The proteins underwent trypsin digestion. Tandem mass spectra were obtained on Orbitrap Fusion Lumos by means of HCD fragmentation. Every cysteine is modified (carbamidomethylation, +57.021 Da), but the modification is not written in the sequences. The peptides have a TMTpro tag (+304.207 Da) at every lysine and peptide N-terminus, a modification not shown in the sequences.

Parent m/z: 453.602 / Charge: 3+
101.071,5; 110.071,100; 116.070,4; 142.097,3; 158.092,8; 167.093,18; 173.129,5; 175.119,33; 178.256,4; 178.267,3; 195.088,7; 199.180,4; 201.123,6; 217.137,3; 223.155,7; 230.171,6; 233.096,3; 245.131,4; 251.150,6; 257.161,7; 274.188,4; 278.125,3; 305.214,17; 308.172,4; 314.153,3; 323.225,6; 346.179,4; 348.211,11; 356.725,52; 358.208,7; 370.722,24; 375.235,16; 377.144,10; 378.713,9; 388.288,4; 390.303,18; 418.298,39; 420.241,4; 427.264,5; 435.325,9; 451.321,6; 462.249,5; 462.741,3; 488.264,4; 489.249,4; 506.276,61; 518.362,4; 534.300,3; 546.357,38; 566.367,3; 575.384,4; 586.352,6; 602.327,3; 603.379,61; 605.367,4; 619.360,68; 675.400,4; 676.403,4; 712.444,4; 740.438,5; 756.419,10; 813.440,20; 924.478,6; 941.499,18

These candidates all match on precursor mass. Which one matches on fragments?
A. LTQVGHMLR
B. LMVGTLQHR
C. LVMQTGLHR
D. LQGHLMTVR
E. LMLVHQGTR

D. Match counts for b and y ions: 3 for A, 3 for B, 3 for C, 15 for D and 3 for E.

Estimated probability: 0.99
Labelled peaks: 175.119 [y_1+]; 274.188 [y_2+]; 375.235 [y_3+]; 506.276 [y_4+]; 619.360 [y_5+]; 756.419 [y_6+]; 378.713 [y_6++]; 813.440 [y_7+]; 941.499 [y_8+]; 418.298 [b_1+]; 546.357 [b_2+]; 603.379 [b_3+]; 740.438 [b_4+]; 370.722 [b_4++]; 427.264 [b_5++]; 158.092 [y_1-NH3+]; 257.161 [y_2-NH3+]; 358.208 [y_3-NH3+]; 488.264 [y_4-H2O+]; 489.249 [y_4-NH3+]; 245.131 [y_4-NH3++]; 602.327 [y_5-NH3+]; 924.478 [y_8-NH3+]; 462.249 [y_8-H2O++]; 462.741 [y_8-NH3++]; 586.352 [b_3-NH3+]; 534.300 [b_7-H2O++]; 390.303 [a_1+]; 518.362 [a_2+]; 575.384 [a_3+]; 712.444 [a_4+]; 167.093 [GH-CO internal]; 173.129 [TV-CO internal]; 195.088 [GH internal]; 201.123 [TV internal]; 223.155 [HL-CO internal]; 233.096 [MT internal]; 251.150 [HL internal]; 308.172 [GHL internal]; 346.179 [LMT internal]; 101.071 [immonium Q]; 110.071 [immonium H]; 305.214 [cleaved tag]